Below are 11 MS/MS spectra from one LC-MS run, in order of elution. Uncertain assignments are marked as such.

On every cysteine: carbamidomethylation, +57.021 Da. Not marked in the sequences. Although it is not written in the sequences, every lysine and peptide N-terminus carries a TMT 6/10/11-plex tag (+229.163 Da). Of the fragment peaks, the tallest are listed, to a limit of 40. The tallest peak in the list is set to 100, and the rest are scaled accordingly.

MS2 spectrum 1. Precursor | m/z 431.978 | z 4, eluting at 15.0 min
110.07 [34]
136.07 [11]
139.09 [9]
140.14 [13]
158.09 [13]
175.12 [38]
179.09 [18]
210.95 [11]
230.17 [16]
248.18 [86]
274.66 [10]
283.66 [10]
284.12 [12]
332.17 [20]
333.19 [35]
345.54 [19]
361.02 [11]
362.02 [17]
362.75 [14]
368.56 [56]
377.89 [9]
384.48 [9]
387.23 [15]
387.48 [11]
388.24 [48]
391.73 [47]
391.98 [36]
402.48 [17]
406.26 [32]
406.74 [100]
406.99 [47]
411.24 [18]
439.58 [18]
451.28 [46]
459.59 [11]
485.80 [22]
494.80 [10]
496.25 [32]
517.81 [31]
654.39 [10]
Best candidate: KHSPGS[+79.9663]PYASR
Conf.: 0.90
Close rivals: KHS[+79.9663]PGSPYASR (confidence 0.10)
The fragments leave the site open.
Molecular formula: C67[13C]8H120N19[15N]2O23P
Calculated monoisotopic mass: 1723.8813 Da
Intensity explained: 25%
Stretches of unproven order: K1-H2, P4-P7, A9-S10
Labelled peaks for the first candidate:
y1	175.12
y3	333.19
y4	496.25
b2++	362.75
b3++	406.26
y1-NH3	158.09
b6-H3PO4++	517.81
imm. H	110.07
imm. Y	136.07
whole tag	230.17

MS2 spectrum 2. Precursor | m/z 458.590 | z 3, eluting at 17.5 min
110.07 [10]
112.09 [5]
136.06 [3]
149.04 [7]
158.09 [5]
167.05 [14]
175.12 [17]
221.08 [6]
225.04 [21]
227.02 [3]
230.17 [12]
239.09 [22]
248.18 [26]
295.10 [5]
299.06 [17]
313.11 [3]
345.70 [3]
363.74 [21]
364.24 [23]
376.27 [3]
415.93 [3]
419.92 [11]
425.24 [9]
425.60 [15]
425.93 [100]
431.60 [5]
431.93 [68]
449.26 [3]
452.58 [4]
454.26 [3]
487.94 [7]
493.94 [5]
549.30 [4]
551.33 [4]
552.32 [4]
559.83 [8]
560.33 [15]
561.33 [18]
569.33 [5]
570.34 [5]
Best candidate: AKS[+79.9663]LSSSR
Conf.: 0.70
Close rivals: AKSLSSS[+79.9663]R (confidence 0.05); AKSLS[+79.9663]SSR (confidence 0.05)
The fragments leave the site open.
Labelled peaks for the first candidate:
y1	175.12
y5	549.30
y1-NH3	158.09
b3-H3PO4++	364.24
b7-H3PO4++	551.33
prec-H3PO4+++	425.93
prec-H2O+++	452.58
imm. R-NH3	112.09
whole tag	230.17

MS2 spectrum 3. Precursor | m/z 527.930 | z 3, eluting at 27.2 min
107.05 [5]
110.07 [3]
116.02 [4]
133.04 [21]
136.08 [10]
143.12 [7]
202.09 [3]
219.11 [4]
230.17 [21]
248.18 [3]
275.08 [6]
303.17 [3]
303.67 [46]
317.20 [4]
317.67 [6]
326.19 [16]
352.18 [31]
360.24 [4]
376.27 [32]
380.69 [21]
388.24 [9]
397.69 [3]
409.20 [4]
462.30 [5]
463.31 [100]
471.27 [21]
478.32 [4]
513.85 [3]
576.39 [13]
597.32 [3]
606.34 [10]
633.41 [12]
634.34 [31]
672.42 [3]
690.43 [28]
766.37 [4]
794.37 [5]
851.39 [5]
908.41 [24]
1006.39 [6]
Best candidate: SAT[+79.9663]YCGGLSK
Conf.: 0.99
Molecular formula: C59[13C]8H111N14[15N]2O23PS
Calculated monoisotopic mass: 1580.7675 Da
Intensity explained: 65%
Stretches of unproven order: T3-C5
Labelled peaks:
y1	376.27
y2	463.31
y3	576.39
y4	633.41
y5	690.43
b1	317.20
b2	388.24
b7	1006.39
y5-H2O	672.42
b3-H3PO4	471.27
b4-H3PO4	634.34
b5-H3PO4	794.37
b6-H3PO4	851.39
b7-H3PO4	908.41
a2	360.24
internal CGG	275.08
imm. C(cam)	133.04
imm. Y	136.08
whole tag	230.17

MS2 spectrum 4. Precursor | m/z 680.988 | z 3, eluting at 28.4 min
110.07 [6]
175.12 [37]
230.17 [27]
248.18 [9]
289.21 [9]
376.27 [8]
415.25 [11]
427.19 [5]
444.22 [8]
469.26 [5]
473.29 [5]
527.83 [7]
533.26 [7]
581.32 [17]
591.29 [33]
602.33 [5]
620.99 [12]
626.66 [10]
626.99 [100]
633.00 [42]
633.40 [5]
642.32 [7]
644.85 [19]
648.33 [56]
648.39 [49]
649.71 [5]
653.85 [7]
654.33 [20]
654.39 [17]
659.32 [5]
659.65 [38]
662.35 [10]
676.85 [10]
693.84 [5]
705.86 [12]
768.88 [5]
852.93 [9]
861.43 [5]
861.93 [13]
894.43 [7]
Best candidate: S[+79.9663]M[+15.9949]SSPKYDFPGDR
Conf.: 0.50
Close rivals: SM[+15.9949]S[+79.9663]SPKYDFPGDR (confidence 0.30); SM[+15.9949]SS[+79.9663]PKYDFPGDR (confidence 0.10)
The fragments leave the site open.
Labelled peaks for the first candidate:
y1	175.12
y4	444.22
y5	591.29
y9++	662.35
y10++	705.86
y4-NH3	427.19
b3-H3PO4	533.26
b7-H2O++	659.32
b8-H3PO4++	676.85
prec-H3PO4+++	648.33
prec-CH4SO+++	659.65
whole tag	230.17

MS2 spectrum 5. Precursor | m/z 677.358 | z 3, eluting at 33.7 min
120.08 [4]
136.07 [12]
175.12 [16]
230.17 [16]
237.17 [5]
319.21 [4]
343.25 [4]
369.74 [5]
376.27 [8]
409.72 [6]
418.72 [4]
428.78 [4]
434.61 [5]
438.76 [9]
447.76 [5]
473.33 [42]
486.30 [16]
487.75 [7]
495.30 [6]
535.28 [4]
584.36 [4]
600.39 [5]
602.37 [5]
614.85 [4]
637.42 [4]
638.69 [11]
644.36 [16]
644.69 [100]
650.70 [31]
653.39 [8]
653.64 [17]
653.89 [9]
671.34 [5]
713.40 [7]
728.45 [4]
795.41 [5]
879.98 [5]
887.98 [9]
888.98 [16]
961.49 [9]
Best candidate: LSKS[+79.9663]DEQLSSLER
Conf.: 0.55
Close rivals: LS[+79.9663]KSDEQLSSLER (confidence 0.30)
The fragments leave the site open.
Labelled peaks for the first candidate:
y1	175.12
y8	961.49
b1	343.25
b5++	535.28
y12-H3PO4++	795.41
b4-H3PO4++	428.78
b5-H3PO4++	486.30
b7-H3PO4++	614.85
prec-H3PO4+++	644.69
prec-H2O+++	671.34
whole tag	230.17

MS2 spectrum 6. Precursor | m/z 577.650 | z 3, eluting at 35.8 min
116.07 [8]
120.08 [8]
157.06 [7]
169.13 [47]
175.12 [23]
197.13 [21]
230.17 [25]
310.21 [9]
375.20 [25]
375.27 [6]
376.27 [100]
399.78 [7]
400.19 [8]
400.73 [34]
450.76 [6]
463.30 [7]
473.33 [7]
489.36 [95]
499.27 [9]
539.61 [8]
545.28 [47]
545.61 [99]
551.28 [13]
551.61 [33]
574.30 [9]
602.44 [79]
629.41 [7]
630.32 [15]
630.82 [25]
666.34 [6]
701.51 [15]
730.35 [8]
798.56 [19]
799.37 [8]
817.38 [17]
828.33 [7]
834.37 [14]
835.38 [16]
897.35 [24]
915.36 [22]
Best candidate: TS[+79.9663]SSSSSPVLLK
Conf.: 0.30
Close rivals: TSS[+79.9663]SSSSPVLLK (confidence 0.30); TSSS[+79.9663]SSSPVLLK (confidence 0.20); T[+79.9663]SSSSSSPVLLK (confidence 0.10)
The fragments leave the site open.
Labelled peaks for the first candidate:
y1	376.27
y2	489.36
y3	602.44
y4	701.51
y5	798.56
y5++	399.78
b4-H3PO4	574.30
b6-H2O	828.33
b7-H2O	915.36
internal PVL	310.21
whole tag	230.17

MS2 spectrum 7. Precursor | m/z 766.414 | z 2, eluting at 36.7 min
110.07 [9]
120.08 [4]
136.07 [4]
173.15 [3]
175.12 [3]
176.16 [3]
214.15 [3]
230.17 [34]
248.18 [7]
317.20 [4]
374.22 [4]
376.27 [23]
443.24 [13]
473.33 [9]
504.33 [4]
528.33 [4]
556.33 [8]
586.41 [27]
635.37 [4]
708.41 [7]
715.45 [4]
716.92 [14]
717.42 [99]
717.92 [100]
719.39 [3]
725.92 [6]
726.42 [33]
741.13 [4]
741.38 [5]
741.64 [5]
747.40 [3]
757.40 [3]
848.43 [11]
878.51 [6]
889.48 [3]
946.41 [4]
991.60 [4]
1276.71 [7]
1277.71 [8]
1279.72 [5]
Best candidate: SGS[+79.9663]IYEPLK
Conf.: 0.99
Molecular formula: C61[13C]8H113N12[15N]2O22P
Calculated monoisotopic mass: 1530.8101 Da
Intensity explained: 70%
Stretches of unproven order: P7-L8
Labelled peaks:
y1	376.27
y3	586.41
y4	715.45
y5	878.51
y6	991.60
b1	317.20
b2	374.22
b6	946.41
b3-H3PO4	443.24
b4-H3PO4	556.33
b5-H3PO4	719.39
b6-H3PO4	848.43
prec-H3PO4++	717.42
prec-H2O++	757.40
imm. Y	136.07
whole tag	230.17
prec-H3PO4++ isotope	717.92

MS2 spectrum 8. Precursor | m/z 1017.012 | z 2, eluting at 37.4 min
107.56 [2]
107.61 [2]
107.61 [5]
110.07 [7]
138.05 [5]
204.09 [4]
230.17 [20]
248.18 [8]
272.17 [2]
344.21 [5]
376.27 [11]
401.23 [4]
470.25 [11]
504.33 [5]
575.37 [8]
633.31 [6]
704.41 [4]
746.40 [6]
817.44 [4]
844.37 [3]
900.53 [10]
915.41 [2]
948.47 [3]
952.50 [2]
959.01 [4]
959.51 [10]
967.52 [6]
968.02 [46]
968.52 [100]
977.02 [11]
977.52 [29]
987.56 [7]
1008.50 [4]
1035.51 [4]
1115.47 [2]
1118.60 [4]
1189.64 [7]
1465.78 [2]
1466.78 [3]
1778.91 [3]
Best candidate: NGS[+79.9663]YIAMSPVEAQK
Conf.: 0.99
Molecular formula: C80[13C]8H144N19[15N]2O29PS
Calculated monoisotopic mass: 2032.0106 Da
Intensity explained: 74%
Stretches of unproven order: Y4-I5, P9-V10
Labelled peaks:
y1	376.27
y2	504.33
y3	575.37
y4	704.41
y6	900.53
y7	987.56
y8	1118.60
y9	1189.64
y11	1465.78
b1	344.21
b2	401.23
b5	844.37
b6	915.41
b3-H3PO4	470.25
b4-H3PO4	633.31
b5-H3PO4	746.40
b6-H3PO4	817.44
b7-H3PO4	948.47
b8-H3PO4	1035.51
b8-H2O	1115.47
prec-H3PO4++	968.02
prec-NH3++	1008.50
whole tag	230.17
prec-H3PO4++ isotope	968.52
y11 isotope	1466.78

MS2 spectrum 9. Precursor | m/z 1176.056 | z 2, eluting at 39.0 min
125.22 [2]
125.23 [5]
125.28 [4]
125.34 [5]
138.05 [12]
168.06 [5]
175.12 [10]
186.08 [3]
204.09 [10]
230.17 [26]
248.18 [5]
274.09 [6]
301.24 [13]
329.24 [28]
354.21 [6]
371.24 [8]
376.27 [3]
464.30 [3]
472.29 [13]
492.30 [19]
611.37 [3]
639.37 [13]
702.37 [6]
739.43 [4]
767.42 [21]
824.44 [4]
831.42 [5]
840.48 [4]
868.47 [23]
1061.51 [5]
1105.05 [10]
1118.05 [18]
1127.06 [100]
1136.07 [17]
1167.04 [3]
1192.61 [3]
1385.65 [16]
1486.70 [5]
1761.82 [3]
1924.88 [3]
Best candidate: VYFQTPTGS[+79.9663]TEETETPVR
Conf.: 0.75
Close rivals: VYFQTPT[+79.9663]GSTEETETPVR (confidence 0.20)
The fragments leave the site open.
Labelled peaks for the first candidate:
y1	175.12
y3	371.24
y4	472.29
y6	702.37
y7	831.42
y9	1061.51
b1	329.24
b2	492.30
b3	639.37
b4	767.42
b5	868.47
y3-NH3	354.21
y13-H3PO4	1385.65
y14-H3PO4	1486.70
y16-H3PO4	1761.82
y17-H3PO4	1924.88
b9-H3PO4	1192.61
a1	301.24
a2	464.30
a3	611.37
a4	739.43
a5	840.48
prec-H3PO4++	1127.06
prec-H2O++	1167.04
whole tag	230.17

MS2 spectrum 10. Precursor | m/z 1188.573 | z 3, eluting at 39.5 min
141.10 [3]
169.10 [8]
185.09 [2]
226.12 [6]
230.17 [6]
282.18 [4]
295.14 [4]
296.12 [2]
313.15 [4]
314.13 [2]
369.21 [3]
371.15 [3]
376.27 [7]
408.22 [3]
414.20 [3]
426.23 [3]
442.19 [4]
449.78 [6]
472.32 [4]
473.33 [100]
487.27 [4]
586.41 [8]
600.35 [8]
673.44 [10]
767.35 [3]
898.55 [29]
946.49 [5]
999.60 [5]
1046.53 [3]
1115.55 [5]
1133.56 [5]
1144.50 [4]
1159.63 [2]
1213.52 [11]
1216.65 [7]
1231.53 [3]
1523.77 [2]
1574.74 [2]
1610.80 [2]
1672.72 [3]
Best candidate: TSS[+79.9663]ISSSNASPSEGAPALSGSYGCTPQSLPK
Conf.: 0.50
Close rivals: TS[+79.9663]SISSSNASPSEGAPALSGSYGCTPQSLPK (confidence 0.35); T[+79.9663]SSISSSNASPSEGAPALSGSYGCTPQSLPK (confidence 0.10)
The fragments leave the site open.
Labelled peaks for the first candidate:
y1	376.27
y2	473.33
y3	586.41
y4	673.44
y6	898.55
y6++	449.78
y7	999.60
y8	1159.63
y9	1216.65
y12	1523.77
y13	1610.80
y16++	946.49
b9	1144.50
b10	1231.53
b15	1672.72
b3-H3PO4	487.27
b4-H3PO4	600.35
b5-H2O	767.35
b9-H3PO4	1046.53
b10-H3PO4	1133.56
b10-H2O	1213.52
b15-H3PO4	1574.74
internal AP-CO	141.10
internal AP	169.10
internal SP	185.09
internal PQ	226.12
internal PAL	282.18
internal PQS-H2O	295.14
internal PSE-H2O	296.12
internal PQS	313.15
internal PSE	314.13
internal PALS	369.21
internal PSEG	371.15
internal TPQS	414.20
internal PQSL	426.23
internal PSEGA	442.19
whole tag	230.17

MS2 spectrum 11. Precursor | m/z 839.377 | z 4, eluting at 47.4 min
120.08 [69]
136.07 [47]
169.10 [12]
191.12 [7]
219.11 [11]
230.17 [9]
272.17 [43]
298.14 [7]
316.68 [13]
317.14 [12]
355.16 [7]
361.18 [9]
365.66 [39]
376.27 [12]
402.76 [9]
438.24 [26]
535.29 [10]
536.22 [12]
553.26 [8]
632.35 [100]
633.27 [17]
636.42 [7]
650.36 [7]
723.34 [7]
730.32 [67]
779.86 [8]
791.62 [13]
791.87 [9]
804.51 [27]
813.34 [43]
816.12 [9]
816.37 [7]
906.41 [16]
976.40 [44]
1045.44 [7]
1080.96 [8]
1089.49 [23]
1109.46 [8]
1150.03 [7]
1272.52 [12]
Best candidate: YCMEYIPESRPSS[+79.9663]PTAFALDPPPS[+79.9663]PR
Conf.: 0.70
Close rivals: YCMEYIPESRPS[+79.9663]SPTAFALDPPPS[+79.9663]PR (confidence 0.15)
The fragments leave the site open.
Labelled peaks for the first candidate:
y2	272.17
y4	536.22
y5	633.27
y5++	317.14
y6	730.32
y6++	365.66
y13++	723.34
b2	553.26
b4	813.34
b5	976.40
b6	1089.49
b10++	779.86
y4-H3PO4	438.24
y5-H3PO4	535.29
y6-H3PO4	632.35
y6-H3PO4++	316.68
b13-H3PO4++	906.41
b15-H2O++	1045.44
b16-H2O++	1080.96
b18-H3PO4++	1150.03
internal AF-CO	191.12
internal AF	219.11
imm. F	120.08
imm. Y	136.07
whole tag	230.17

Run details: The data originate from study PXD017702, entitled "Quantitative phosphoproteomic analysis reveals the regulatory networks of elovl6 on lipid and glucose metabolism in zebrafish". The sample was taken from Danio rerio. The study asks how loss of the fatty acid elongase elovl6 rewires lipid and glucose metabolism in zebrafish liver. Livers of wild-type and elovl6 knockout fish (three fish pooled per sample, three samples per genotype) were analysed by transcriptomics, TMT proteomics and TMT phosphoproteomics. These runs are high-pH fractions of one TMT-labelled, phosphopeptide-enriched pool holding both genotypes. The sample: material: liver; extract: IMAC phosphopeptide enrichment; tmt mix: wild type and elovl6 knockout livers. The sample was digested using trypsin. Spectra were recorded on Q Exactive Plus using HCD fragmentation.